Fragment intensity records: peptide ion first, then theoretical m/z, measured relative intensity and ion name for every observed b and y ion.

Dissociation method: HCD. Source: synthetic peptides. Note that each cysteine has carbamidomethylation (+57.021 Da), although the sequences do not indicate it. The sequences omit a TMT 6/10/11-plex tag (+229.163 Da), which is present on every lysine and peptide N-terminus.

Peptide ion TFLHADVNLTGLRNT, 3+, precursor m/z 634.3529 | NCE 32
364.718 420 b4++
390.210 20 y3
400.237 160 b5++
457.750 999 b6++
478.286 60 b2
494.283 20 y9++
503.294 20 y4
507.285 220 b7++
560.315 170 y5
564.306 440 b8++
591.370 400 b3
620.848 160 b9++
655.844 30 y12++
661.363 310 y6
671.372 20 b10++
699.883 20 b11++
728.429 60 b4
756.425 10 b12++
774.447 120 y7
799.466 10 b5
888.490 240 y8
914.493 20 b6
987.558 80 y9
1102.585 100 y10
1173.622 70 y11

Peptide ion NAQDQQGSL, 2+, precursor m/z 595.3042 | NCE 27
132.102 209 y1
219.134 372 y2
276.155 232 y3
344.213 93 b1
404.214 163 y4
415.250 256 b2
543.309 860 b3
658.336 744 b4
786.394 999 b5
914.453 697 b6
971.474 325 b7
1058.506 70 b8

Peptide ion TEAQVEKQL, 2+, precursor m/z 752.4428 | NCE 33
260.160 30 y2
331.218 460 b1
460.260 749 b2
531.298 390 b3
617.418 599 y3
622.866 779 b7++
659.356 659 b4
686.895 999 b8++
746.461 529 y4
758.425 460 b5
845.529 350 y5
887.467 480 b6
973.588 240 y6
1044.625 340 y7
1173.668 220 y8

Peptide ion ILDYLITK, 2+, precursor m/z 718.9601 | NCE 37
343.254 609 b1
376.276 330 y1
456.338 260 b2
477.323 549 y2
571.365 999 b3
590.407 400 y3
703.492 260 y4
734.429 420 b4
847.513 480 b5
866.555 519 y5
960.597 270 b6
981.582 250 y6
1061.644 70 b7
1094.666 360 y7

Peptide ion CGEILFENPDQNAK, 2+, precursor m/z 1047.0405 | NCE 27
376.276 759 y1
390.201 460 b1
447.222 130 b2
447.313 380 y2
561.356 350 y3
576.265 929 b3
689.414 929 y4
802.433 879 b5
804.441 170 y5
901.494 999 y6
949.501 500 b6
1015.537 799 y7
1078.544 529 b7
1144.580 260 y8
1192.587 420 b8
1291.648 280 y9
1404.667 420 b10
1517.816 70 y11
1532.725 30 b11
1703.880 20 y13

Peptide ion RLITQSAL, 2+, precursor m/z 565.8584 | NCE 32
132.102 160 y1
203.139 150 y2
290.171 40 y3
357.247 70 b4++
386.271 60 b1
418.230 20 y4
421.276 260 b5++
464.793 819 b6++
499.355 30 b2
500.311 999 b7++
519.277 20 y5
612.439 70 b3
713.487 40 b4
841.546 100 b5
928.578 100 b6
999.615 60 b7

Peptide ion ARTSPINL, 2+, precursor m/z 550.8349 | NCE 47
132.102 555 y1
246.145 555 y2
301.207 500 b1
323.198 888 b4++
371.724 999 b5++
428.266 500 b6++
456.282 278 y4
457.308 389 b2
485.288 444 b7++
558.356 166 b3
645.388 389 b4
742.441 389 b5
855.525 166 b6
969.568 111 b7

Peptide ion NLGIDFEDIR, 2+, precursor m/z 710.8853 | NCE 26
175.119 60 y1
288.203 999 y2
344.213 50 b1
403.230 30 y3
457.297 50 b2
514.319 20 b3
627.403 40 b4
679.341 200 y5
742.430 260 b5
794.368 20 y6
889.498 20 b6
964.473 60 y8
1018.541 50 b7
1077.557 30 y9
1133.568 819 b8
1246.652 30 b9

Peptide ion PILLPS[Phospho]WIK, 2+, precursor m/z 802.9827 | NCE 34
376.276 470 y1
440.307 350 b2
489.360 110 y2
553.391 839 b3
666.475 999 b4
675.439 230 y3

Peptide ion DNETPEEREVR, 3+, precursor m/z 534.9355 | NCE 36
175.119 390 y1
274.187 270 y2
280.169 260 y4++
344.690 999 y5++
345.197 440 b1
403.230 100 y3
409.212 10 y6++
457.738 160 y7++
459.240 310 b2
508.262 480 y8++
572.783 30 y9++
588.283 789 b3
600.788 100 b8++
629.805 360 y10++
665.310 280 b9++
689.330 370 b4
714.844 150 b10++
914.469 60 y7
915.426 310 b6
1044.468 50 b7

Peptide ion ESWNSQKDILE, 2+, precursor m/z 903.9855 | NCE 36
148.060 10 y1
261.145 10 y2
359.213 170 b1
446.245 110 b2
632.324 50 b3
659.861 90 b7++
681.367 40 y9++
717.375 999 b8++
746.367 70 b4
773.917 250 b9++
830.459 180 b10++
833.399 50 b5
846.513 70 y5
961.458 40 b6
974.572 20 y6
1061.604 60 y7
1175.647 30 y8
1448.758 30 y10

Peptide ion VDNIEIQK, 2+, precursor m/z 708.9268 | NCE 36
329.239 480 b1
376.276 569 y1
444.266 999 b2
504.334 579 y2
558.308 559 b3
617.418 519 y3
671.393 360 b4
746.461 559 y4
800.435 899 b5
859.545 190 y5
913.519 480 b6
973.588 529 y6
1041.578 250 b7
1088.615 549 y7